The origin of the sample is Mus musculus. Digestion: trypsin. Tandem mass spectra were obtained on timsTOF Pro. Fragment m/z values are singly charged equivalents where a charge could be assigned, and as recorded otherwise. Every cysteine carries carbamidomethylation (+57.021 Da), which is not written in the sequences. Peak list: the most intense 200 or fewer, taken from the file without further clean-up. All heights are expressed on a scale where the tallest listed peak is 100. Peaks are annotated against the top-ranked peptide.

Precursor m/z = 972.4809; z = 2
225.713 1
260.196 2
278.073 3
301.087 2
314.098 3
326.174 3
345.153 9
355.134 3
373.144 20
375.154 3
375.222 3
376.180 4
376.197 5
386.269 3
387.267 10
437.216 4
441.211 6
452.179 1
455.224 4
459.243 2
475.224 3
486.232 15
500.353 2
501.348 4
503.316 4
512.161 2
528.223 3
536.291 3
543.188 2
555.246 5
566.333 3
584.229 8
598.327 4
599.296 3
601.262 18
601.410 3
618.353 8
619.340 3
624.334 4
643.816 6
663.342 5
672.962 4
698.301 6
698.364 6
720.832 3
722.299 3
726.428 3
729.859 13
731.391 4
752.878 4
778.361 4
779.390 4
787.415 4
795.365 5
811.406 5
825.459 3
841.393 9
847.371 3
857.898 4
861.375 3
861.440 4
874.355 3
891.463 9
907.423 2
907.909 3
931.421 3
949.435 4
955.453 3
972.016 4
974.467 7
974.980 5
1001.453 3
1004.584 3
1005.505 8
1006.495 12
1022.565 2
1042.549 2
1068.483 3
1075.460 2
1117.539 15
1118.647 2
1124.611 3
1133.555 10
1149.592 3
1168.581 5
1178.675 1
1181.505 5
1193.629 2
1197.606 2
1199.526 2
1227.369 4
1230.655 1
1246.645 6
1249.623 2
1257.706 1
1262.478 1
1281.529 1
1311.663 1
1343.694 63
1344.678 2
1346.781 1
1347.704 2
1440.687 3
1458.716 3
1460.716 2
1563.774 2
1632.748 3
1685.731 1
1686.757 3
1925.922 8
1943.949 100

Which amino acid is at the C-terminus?
K = lysine.

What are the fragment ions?
260.20 (y(2) +LK); 375.22 (y(3) +D); 503.32 (y(4) +K); 618.35 (y(5) +D); 778.36 (y(6) +C); 891.46 (y(7) +L); 1005.51 (y(8) +N); 1133.56 (y(9) +Q); 1246.65 (y(10) +L); 1343.69 (y(11) +P); 1458.72 (y(12) +D); 729.86 (y(12)(2+)); 373.14 (b(3) +[-17.0265]-QNF); 486.23 (b(4) +I); 601.26 (b(5) +D); 698.30 (b(6) +P); 811.41 (b(7) +L); 663.34 (y(11)-18(2+)); 1440.69 (y(12)-18); 355.13 (b(3)-18); 584.23 (b(5)-17); 345.15 (a(3)); 1943.95 (prec)

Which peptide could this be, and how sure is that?
[-17.0265]-QNFIDPLQNLCDKDLK
Estimated confidence: high
Alternative assignments: none